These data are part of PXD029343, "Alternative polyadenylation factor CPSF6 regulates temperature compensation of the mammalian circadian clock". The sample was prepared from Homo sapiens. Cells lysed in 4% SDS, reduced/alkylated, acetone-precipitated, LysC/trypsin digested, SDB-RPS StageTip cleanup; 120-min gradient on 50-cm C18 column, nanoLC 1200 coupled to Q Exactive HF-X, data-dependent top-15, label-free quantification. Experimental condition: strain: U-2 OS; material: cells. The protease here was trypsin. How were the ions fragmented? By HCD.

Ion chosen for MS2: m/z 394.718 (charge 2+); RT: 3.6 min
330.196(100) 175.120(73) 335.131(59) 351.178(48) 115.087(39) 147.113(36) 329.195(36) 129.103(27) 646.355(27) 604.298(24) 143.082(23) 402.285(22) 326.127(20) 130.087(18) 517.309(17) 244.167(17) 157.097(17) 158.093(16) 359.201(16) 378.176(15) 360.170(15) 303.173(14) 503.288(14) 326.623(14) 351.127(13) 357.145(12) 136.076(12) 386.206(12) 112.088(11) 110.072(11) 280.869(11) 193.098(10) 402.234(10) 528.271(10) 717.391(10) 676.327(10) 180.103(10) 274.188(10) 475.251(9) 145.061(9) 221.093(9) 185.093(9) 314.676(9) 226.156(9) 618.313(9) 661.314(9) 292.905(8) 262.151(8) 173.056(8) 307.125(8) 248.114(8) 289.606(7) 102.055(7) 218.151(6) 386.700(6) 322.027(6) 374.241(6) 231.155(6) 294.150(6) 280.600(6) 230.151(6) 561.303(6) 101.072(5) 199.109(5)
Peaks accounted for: 147.113: y1 | 402.285: y3 | 517.309: y4 | 646.355: y5 | 717.391: y6 | 359.201: y6^2 | 143.082: b2 | 129.103: y1-H2O | 130.087: y1-NH3 | 314.676: y5-H2O^2 | 115.087: a2 | 386.206: parent-NH3^2 | 102.055: E immonium | 112.088: R-NH3 immonium
Putative peptide: AAEDVRK
Certainty: 99%
Formula: C32H57N11O12 | Explained intensity: 26% | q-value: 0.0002 | Species: Homo sapiens | Precursor neutral mass: 787.421 Da | Stretches of unproven order: V5-R6